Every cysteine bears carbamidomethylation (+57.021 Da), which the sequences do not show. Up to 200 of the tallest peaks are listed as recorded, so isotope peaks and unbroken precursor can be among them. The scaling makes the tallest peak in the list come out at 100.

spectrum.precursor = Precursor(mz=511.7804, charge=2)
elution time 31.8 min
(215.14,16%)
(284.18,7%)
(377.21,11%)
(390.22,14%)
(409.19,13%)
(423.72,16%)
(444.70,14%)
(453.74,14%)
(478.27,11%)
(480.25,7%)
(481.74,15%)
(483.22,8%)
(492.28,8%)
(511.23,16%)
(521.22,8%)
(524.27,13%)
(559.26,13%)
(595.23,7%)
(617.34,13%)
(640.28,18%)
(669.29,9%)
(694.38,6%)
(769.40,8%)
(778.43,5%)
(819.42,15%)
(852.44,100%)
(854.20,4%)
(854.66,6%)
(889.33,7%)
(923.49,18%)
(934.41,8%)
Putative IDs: {"VAGTAVFTEK": "near certain"}
Modified residues: none
Molecular formula: C46H75N11O15
Mass error: +1.8 ppm
Intensity explained: 38%
Bonds covered: 5 of 9
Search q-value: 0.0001
Protein's organism: Flavobacterium johnsoniae
Order not fixed by the main ion series: G3-T4, A5-V6, T8-K10
Assignments:
377.21: y3
453.74: y9-NH3 2+
524.27: y4
694.38: y6
852.44: y8
923.49: y9

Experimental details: Sampled organism(s): Flavobacterium johnsoniae. Sample details: medium: CYE medium. Proteolysis: trypsin. Instrument used: timsTOF Pro.